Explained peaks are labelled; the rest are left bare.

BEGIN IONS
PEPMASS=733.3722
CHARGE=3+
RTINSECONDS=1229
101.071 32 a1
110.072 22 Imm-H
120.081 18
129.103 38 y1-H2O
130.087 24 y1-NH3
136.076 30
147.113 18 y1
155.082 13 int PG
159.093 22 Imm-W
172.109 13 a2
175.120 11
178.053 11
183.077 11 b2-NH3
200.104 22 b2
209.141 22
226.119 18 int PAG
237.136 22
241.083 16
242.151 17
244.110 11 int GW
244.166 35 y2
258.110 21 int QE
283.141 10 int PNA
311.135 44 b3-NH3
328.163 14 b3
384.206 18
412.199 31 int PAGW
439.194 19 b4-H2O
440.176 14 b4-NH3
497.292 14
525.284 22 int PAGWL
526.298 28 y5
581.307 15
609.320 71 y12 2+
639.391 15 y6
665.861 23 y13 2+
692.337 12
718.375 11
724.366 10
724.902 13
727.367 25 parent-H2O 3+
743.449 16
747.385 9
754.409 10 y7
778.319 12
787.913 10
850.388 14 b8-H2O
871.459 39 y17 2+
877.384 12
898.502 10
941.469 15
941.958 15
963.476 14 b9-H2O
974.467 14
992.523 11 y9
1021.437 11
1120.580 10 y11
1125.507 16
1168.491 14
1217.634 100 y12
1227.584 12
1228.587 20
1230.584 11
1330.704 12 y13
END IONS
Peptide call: QAQEPAGWLPGATHDLPNAPK
How sure: 0.99
Alternatives: none
Molecular formula: C98H148N28O30
Cleavages seen: 12 of 20
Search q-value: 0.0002
Protein's organism: Mus musculus
Residues whose order the peaks leave open: Q1-A2, P5-W8, G11-A12, T13-H14, P17-A19

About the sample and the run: The sample is from Mus musculus. Recorded for this sample: strain: C2C12; material: cells; treatment: lactate; dose: 50 mM; extract: anti-lactyl-lysine immunoprecipitation. Digest: trypsin. Instrument: Orbitrap Exploris 480; fragmentation: HCD.